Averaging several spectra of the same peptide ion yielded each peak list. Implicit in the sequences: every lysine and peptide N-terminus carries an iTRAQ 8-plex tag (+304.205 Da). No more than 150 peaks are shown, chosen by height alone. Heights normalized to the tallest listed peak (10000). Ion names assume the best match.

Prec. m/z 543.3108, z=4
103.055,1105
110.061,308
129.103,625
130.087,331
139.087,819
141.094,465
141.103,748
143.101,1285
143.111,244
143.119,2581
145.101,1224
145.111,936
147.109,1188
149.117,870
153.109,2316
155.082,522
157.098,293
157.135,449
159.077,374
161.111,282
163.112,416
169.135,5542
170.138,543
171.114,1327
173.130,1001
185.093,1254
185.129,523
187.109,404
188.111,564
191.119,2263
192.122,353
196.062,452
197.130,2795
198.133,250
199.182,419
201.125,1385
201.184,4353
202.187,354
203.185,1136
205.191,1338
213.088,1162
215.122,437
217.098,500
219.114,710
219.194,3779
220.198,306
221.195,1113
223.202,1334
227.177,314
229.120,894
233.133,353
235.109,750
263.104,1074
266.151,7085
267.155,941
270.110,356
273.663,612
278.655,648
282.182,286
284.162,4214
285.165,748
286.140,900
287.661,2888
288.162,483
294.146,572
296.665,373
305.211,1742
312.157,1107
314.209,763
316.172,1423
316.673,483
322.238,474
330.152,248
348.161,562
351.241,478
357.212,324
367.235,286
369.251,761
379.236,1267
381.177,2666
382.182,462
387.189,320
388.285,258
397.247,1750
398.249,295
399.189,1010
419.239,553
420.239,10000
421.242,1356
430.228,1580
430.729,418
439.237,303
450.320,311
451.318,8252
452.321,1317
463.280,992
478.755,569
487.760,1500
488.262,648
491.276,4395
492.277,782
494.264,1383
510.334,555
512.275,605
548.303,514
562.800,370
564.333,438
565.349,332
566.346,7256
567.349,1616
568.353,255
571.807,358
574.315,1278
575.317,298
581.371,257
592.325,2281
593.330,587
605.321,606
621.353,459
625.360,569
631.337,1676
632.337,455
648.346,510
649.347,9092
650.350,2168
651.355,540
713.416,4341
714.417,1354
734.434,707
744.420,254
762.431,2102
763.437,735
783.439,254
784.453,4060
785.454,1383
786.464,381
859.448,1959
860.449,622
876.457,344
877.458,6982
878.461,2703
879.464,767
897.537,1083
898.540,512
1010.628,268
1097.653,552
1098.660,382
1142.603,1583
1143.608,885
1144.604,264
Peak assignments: 451.318 y(1); 566.346 y(2); 713.416 y(3); 357.212 y(3)^2; 784.453 y(4); 897.537 y(5); 1010.628 y(6); 1097.653 y(7); 420.239 b(1); 491.276 b(2); 592.325 b(3); 649.347 b(4); 762.431 b(5); 877.458 b(6); 574.315 b(3)-H2O; 631.337 b(4)-H2O; 744.420 b(5)-H2O; 859.448 b(6)-H2O; 1142.603 b(9)-H2O; 463.280 a(2); 564.333 a(3); 621.353 a(4); 734.434 a(5); 143.119 GI-CO internal; 157.135 IA-CO internal; 159.077 TG internal; 169.135 PV-CO internal; 171.114 GI internal; 173.130 SL-CO internal; 185.093 DP-CO internal; 185.129 IA internal; 187.109 VS internal; 191.119 AF-CO internal; 197.130 PV internal; 199.182 LI-CO internal; 201.125 SL internal; 213.088 DP internal; 219.114 AF internal; 227.177 LI internal; 229.120 ID internal; 235.109 FD-CO internal; 263.104 FD internal; 266.151 PVS-H2O internal; 284.162 PVS internal; 286.140 GID internal; 312.157 DPV internal; 314.209 SLI internal; 387.189 TGID internal; 397.247 PVSL internal; 399.189 DPVS internal; 510.334 PVSLI internal; 581.371 PVSLIA internal; 305.211 tag ion; 170.138 PV-CO internal+i; 192.122 AF-CO internal+i; 198.133 PV internal+i; 267.155 PVS-H2O internal+i; 285.165 PVS internal+i; 398.249 PVSL internal+i; 421.242 b(1)+i; 452.321 y(1)+i; 492.277 b(2)+i; 567.349 y(2)+i; 568.353 y(2)+2i; 575.317 b(3)-H2O+i; 593.330 b(3)+i; 632.337 b(4)-H2O+i; 650.350 b(4)+i; 651.355 b(4)+2i; 714.417 y(3)+i; 763.437 b(5)+i; 785.454 y(4)+i; 786.464 y(4)+2i; 860.449 b(6)-H2O+i; 878.461 b(6)+i; 879.464 b(6)+2i; 898.540 y(5)+i; 1098.660 y(7)+i; 1143.608 b(9)-H2O+i; 1144.604 b(9)-H2O+2i
Interpretation: DATGIDPVSLIAFDK
Estimated probability: 99%
Chemical formula: C84[13C]14H160N22[15N]2O30 | Monoisotopic mass: 2169.2143 Da | Explained intensity: 71% | Bonds covered: 13 of 14 | Order not fixed by the main ion series: P7-V8

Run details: Material from Escherichia coli was analysed. Acquired with HCD fragmentation.